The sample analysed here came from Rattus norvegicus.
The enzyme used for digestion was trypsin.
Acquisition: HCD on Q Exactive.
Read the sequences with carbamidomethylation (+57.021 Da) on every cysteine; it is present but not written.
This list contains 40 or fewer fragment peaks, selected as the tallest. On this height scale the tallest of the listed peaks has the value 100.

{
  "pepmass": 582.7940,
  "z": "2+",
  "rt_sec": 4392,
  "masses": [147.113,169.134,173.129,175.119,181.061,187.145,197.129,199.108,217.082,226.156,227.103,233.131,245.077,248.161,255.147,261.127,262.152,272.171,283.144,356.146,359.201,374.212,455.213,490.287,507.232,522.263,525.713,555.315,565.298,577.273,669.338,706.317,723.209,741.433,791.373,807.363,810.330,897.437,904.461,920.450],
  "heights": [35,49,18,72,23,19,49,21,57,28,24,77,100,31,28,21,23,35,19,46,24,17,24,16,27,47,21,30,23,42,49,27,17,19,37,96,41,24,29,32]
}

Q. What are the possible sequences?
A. M[+15.9949]LLDGEIETK
Confidence: almost certain

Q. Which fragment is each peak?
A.
147.113	y1
248.161	y2
490.287	y4
791.373	y7
904.461	y8
261.127	b2
374.212	b3
197.129	b2-CH4SO
233.131	a2
Further peaks fit a co-eluting peptide: DEITEWESR, 2+, precursor 582.76. Ions: y1 175.119, b2 245.077, y2 262.152, y4 577.273, y5 706.317, y6 807.363, y7 920.450